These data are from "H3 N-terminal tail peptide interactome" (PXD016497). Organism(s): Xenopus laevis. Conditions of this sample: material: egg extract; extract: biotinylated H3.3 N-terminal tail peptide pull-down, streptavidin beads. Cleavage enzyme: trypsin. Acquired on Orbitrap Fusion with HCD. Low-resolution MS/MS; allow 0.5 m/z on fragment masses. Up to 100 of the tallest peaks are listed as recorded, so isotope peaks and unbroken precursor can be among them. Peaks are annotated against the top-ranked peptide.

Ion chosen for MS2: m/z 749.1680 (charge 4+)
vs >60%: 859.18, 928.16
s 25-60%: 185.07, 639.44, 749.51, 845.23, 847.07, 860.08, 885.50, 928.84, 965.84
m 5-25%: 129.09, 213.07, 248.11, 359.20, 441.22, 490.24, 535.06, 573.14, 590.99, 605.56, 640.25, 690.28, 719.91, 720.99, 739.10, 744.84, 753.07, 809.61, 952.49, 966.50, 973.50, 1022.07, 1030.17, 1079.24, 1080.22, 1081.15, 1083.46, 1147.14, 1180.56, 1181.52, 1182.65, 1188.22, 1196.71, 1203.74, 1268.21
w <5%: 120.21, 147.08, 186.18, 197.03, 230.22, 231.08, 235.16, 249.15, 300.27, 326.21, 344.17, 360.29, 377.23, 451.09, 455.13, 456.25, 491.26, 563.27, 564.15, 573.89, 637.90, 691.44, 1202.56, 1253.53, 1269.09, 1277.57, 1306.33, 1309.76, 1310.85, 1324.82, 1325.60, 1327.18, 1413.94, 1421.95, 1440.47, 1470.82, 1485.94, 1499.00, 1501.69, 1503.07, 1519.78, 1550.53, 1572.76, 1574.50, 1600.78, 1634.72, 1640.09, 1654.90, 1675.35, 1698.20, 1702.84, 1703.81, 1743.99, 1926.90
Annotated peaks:
y1 +K	147.08
y2 +T	248.11
y3 +E	377.23
y4 +L	490.24
y6 +SI	690.28
y8 +DF	952.49
y9 +M	1083.46
y10 +P	1180.56
y10++	590.99
y11 +P	1277.57
y19++	1030.17
y23+++	847.07
y24+++ +D	885.50
b2 +VL	213.07
b4 +KD	456.25
b16+++	573.14
b17+++ +P	605.56
b20++ +PMD	1079.24
b20+++	719.91
y1-H2O	129.09
y2-H2O	230.22
y3-H2O	359.20
a2	185.07
b11++ or y11++	639.44
b16++ or y16++	859.18
y25+++ or y17-H2O++	928.16
y18++ or y26+++	965.84
precursor-H2O++++	744.84
imm F	120.21
y3-H2O 13C	360.29
y4 13C	491.26
y6 13C	691.44
y10 13C	1181.52
What it could be:
  VLKDLPRIEGRPGATLPPMDFSILETK | 0.99
Chemical formula: C135H225N35O39S
Theoretical neutral mass: 2992.6420 Da
Error: +0.3 ppm
Bond coverage: 14 of 26
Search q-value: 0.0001
Observed mass: 2992.643 Da